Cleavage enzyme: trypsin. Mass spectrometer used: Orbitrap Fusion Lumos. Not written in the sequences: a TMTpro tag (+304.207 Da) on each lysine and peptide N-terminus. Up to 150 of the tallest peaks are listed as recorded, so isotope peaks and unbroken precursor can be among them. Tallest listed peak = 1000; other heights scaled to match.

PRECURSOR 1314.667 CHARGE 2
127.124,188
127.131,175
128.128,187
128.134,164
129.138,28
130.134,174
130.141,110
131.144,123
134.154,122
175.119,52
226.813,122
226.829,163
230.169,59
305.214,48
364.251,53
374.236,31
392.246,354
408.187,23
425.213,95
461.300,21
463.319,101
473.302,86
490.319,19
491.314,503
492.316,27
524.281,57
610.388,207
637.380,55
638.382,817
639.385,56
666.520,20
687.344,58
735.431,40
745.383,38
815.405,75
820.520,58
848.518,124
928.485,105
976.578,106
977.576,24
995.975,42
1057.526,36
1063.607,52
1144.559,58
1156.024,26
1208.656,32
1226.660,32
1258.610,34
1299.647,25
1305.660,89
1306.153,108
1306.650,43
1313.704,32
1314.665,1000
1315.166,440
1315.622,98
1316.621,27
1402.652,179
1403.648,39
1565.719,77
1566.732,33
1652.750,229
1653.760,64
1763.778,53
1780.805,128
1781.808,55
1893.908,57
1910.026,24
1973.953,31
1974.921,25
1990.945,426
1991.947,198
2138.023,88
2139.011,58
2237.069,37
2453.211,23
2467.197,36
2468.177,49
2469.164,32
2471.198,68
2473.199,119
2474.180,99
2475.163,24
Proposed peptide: SVFPIQSYSGNSELQYVSYR (prob. 99%)
Modifications: only the fixed ones
Elemental formula: C113[13C]7H179N27[15N]2O37
Calculated mass: 2627.3192 Da
Backbone bonds with an ion: 17 of 19
Residues whose order the peaks leave open: S9-G10, S18-Y19
Fragment matches: reporter ion = 127.124, reporter ion = 127.131, reporter ion = 128.128, reporter ion = 128.134, reporter ion = 129.138, reporter ion = 130.134, reporter ion = 130.141, reporter ion = 131.144, reporter ion = 134.154, y(1) = 175.119, tag ion = 305.214, a(1) = 364.251, b(1) = 392.246, y(3)-NH3 = 408.187, y(3) = 425.213, a(2) = 463.319, b(2)-H2O = 473.302, b(2) = 491.314, b(2) isotope = 492.316, y(4) = 524.281, a(3) = 610.388, b(3) = 638.382, b(3) isotope = 639.385, y(5) = 687.344, b(4) = 735.431, y(6) = 815.405, a(5) = 820.520, b(5) = 848.518, y(7) = 928.485, b(6) = 976.578, b(6) isotope = 977.576, y(17)++ = 995.975, y(8) = 1057.526, b(7) = 1063.607, y(9) = 1144.559, b(8)-H2O = 1208.656, b(8) = 1226.660, y(10) = 1258.610, p-H2O++ = 1305.660, p-H2O++ isotope = 1306.153, p-H2O++ 2nd isotope = 1306.650, p++ = 1314.665, p++ isotope = 1315.166, y(12) = 1402.652, y(12) isotope = 1403.648, y(13) = 1565.719, y(13) isotope = 1566.732, y(14) = 1652.750, y(14) isotope = 1653.760, y(15)-NH3 = 1763.778, y(15) = 1780.805, y(15) isotope = 1781.808, y(16) = 1893.908, y(17) = 1990.945, y(17) isotope = 1991.947, y(18) = 2138.023, y(18) isotope = 2139.011, y(19) = 2237.069